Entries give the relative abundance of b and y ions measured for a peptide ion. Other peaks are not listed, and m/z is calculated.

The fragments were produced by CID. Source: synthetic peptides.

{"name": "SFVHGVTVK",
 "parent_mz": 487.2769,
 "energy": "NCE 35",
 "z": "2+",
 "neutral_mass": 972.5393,
 "msms": [[147.113, 40, "y1"], [235.108, 450, "b2"], [236.121, 50, "b4++"], [246.181, 30, "y2"], [320.692, 420, "y6++"], [334.176, 110, "b3"], [347.229, 110, "y3"], [370.227, 999, "y7++"], [443.761, 230, "y8++"], [446.297, 50, "y4"], [471.235, 290, "b4"], [503.319, 659, "y5"], [528.257, 30, "b5"], [627.325, 100, "b6"], [640.378, 909, "y6"], [728.373, 60, "b7"], [739.446, 490, "y7"], [827.441, 80, "b8"]]}

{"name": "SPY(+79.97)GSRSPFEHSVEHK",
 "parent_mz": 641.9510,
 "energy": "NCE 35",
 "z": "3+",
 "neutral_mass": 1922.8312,
 "msms": [[185.092, 20, "b2"], [284.172, 130, "y2"], [364.642, 20, "b6++"], [368.690, 90, "y6++"], [408.158, 20, "b7++"], [413.214, 20, "y3"], [428.122, 70, "b3"], [433.212, 30, "y7++"], [456.684, 60, "b8++"], [485.143, 50, "b4"], [506.746, 20, "y8++"], [512.283, 80, "y4"], [530.218, 90, "b9++"], [555.272, 240, "y9++"], [572.175, 30, "b5"], [594.740, 180, "b10++"], [598.788, 210, "y10++"], [599.315, 500, "y5"], [663.269, 280, "b11++"], [676.839, 40, "y11++"], [706.785, 20, "b12++"], [720.355, 30, "y12++"], [728.276, 60, "b6"], [736.374, 150, "y6"], [748.866, 160, "y13++"], [756.319, 30, "b13++"], [815.308, 60, "b7"], [820.841, 999, "b14++"], [865.416, 70, "y7"], [870.380, 230, "y14++"], [889.370, 779, "b15++"], [912.361, 50, "b8"], [918.907, 40, "y15++"], [1059.430, 30, "b9"], [1109.537, 20, "y9"], [1188.472, 60, "b10"]]}

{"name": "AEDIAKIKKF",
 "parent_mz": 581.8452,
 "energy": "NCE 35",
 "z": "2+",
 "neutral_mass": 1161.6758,
 "msms": [[201.087, 120, "b2"], [294.181, 190, "y2"], [316.114, 260, "b3"], [367.750, 20, "y6++"], [371.211, 20, "b7++"], [422.276, 90, "y3"], [424.292, 130, "y7++"], [429.198, 60, "b4"], [435.258, 30, "b8++"], [481.805, 500, "y8++"], [499.306, 999, "b9++"], [535.360, 90, "y4"], [546.327, 80, "y9++"], [628.330, 60, "b6"], [663.455, 160, "y5"], [734.492, 340, "y6"], [741.414, 370, "b7"], [847.576, 120, "y7"], [869.509, 320, "b8"], [962.603, 150, "y8"], [997.604, 20, "b9"]]}